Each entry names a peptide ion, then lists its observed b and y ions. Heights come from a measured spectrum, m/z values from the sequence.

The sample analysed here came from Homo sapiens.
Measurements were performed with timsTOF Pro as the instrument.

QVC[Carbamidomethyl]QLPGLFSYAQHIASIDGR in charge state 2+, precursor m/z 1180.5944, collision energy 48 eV
347.167	613	y3
516.224	152	b4
547.283	448	y5
618.321	572	y6
629.308	999	b5
731.405	558	y7
896.466	475	b8
1130.566	496	b10
1317.655	420	y12

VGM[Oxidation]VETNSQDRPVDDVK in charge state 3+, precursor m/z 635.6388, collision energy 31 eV
304.133	679	b3
476.235	500	y4
579.791	980	y10^2
747.334	544	b7
751.858	608	y13^2
801.392	999	y14^2
879.902	416	b16^2
903.420	890	y16^2
1071.543	532	y9
1158.575	960	y10

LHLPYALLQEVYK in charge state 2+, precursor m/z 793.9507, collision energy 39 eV
251.150	999	b2
310.176	362	y2
364.234	881	b3
409.245	607	y3
538.287	485	y4
666.346	318	y5
695.388	294	b6
779.430	299	y6
808.472	407	b7
892.514	509	y7
921.556	696	b8
963.551	401	y8
1049.614	255	b9
1126.614	407	y9
1178.657	358	b10
1223.667	960	y10
1336.751	328	y11

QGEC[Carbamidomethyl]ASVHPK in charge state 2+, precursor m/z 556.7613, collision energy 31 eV
567.325	207	y5
638.362	853	y6
732.298	384	b7
798.393	335	y7
927.435	299	y8
984.457	999	y9